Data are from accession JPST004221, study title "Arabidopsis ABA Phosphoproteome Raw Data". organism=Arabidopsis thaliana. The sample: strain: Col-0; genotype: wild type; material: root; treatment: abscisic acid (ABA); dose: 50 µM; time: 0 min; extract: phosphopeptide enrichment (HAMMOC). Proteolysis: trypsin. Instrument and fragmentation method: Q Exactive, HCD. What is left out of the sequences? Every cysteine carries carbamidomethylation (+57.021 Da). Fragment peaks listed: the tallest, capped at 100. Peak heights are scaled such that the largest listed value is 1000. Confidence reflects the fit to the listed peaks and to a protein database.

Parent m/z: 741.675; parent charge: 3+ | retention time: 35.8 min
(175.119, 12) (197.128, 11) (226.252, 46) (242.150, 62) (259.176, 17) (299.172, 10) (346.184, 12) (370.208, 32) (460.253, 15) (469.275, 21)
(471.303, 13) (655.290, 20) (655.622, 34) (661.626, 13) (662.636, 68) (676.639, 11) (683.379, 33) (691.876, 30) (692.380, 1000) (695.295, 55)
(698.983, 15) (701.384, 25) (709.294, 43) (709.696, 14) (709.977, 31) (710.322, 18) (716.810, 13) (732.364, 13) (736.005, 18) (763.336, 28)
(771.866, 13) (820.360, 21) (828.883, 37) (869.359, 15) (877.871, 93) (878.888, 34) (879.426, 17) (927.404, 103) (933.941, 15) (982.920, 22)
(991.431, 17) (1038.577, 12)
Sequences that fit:
  AGLQVDNGANEQVGKS[Phospho]DQGGAK, 90%
Calculated monoisotopic mass: 2221.9965 Da | Intensity explained: 24% | Backbone bonds with an ion: 8 of 21
Fragment assignments: b3 (242.150), GLQ internal (299.172), b4 (370.208), y5 (460.253), b5 (469.275), y20+++ (698.983), b15-H2O++ (732.364), prec-NH3+++ (736.005), y15++ (763.336), y16++ (820.360), y17-H3PO4++ (828.883), y17-NH3++ (869.359), y17++ (877.871), y9 (927.404), y19-NH3++ (982.920), y19++ (991.431)